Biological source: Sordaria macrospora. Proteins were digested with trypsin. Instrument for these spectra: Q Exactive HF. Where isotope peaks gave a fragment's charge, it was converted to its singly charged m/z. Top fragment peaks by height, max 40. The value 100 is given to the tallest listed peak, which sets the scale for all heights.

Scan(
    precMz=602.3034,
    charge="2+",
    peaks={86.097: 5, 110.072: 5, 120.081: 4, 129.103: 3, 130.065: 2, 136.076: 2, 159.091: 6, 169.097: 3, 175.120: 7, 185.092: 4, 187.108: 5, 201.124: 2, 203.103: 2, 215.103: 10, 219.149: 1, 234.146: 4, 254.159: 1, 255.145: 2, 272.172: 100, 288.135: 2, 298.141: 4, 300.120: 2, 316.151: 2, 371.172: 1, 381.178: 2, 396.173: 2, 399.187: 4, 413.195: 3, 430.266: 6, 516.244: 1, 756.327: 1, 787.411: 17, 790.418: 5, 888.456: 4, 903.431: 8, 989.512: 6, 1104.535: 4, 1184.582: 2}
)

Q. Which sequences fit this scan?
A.
1) VDTTWTLDPR, probability 99%

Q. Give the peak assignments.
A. 272.172 -> y2; 787.411 -> y6; 215.103 -> b2; 175.120 -> y1; 989.512 -> y8; 159.091 -> immonium W; 86.097 -> immonium L/I; 187.108 -> a2; 888.456 -> y7; 399.187 -> b4-H2O; 298.141 -> b3-H2O; 185.092 -> internal TT-H2O; 1104.535 -> y9; 316.151 -> b3; 255.145 -> y2-NH3; 288.135 -> internal TW; 203.103 -> internal TT; 254.159 -> y2-H2O; 516.244 -> internal WTLD

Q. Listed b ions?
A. b2 and b3.

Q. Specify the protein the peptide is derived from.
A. Linoleate diol synthase (SMACR_09193, A0A8S9A3N1), residues 389 to 398; number of other genes with the same peptide: 1.